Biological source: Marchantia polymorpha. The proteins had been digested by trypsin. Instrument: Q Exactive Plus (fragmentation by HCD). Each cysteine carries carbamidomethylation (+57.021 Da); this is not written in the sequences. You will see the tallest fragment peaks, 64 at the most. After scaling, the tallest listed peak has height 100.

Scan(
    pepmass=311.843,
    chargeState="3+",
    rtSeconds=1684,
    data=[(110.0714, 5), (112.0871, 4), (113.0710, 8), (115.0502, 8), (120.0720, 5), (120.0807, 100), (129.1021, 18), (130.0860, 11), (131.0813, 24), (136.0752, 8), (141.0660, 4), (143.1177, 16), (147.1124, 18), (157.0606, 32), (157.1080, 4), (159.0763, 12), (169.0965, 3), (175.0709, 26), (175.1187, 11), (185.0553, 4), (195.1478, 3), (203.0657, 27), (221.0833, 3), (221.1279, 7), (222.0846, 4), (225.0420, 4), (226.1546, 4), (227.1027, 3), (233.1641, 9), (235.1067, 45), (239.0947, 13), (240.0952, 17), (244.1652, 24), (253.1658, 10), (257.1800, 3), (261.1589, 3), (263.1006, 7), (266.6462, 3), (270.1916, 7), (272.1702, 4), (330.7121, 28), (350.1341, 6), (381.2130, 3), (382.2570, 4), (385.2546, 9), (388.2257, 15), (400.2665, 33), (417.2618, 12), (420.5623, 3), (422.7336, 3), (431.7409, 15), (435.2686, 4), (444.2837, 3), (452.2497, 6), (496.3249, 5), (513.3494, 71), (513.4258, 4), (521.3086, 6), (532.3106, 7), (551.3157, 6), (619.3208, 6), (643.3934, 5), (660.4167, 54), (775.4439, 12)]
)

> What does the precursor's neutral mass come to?
(m/z − 1.00728) × 3 = 932.507 Da.

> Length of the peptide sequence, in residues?
The peptide has 8 residues.

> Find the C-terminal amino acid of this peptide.
K, that is, lysine.

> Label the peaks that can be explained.
y1 (147.1124); y2 (244.1652); y3 (400.2665); y4 (513.3494); y4^2 (257.1800); y5 (660.4167); y5^2 (330.7121); y6 (775.4439); y6^2 (388.2257); y7^2 (431.7409); b2 (159.0763); y1-18 (129.1021); y1-17 (130.0860); y2-18 (226.1546); y3-18 (382.2570); y4-17 (496.3249); y5-17 (643.3934); y7-18^2 (422.7336); b2-18 (141.0660); a2 (131.0813); int(SD-28) (175.0709); int(SD-18) (185.0553); int(SD) (203.0657); int(FL-28) (233.1641); int(DF-28) (235.1067); int(FL) (261.1589); int(DF) (263.1006); int(LR) (270.1916); int(SDF) (350.1341); int(FLR) (417.2618); Imm-R-17 (112.0871); Imm-F (120.0807)

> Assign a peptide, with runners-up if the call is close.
{"ASDFLRPK": "99%"}

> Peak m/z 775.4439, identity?
m/z 775.4439 is y6: the last 6 residues (DFLRPK), charge 1+.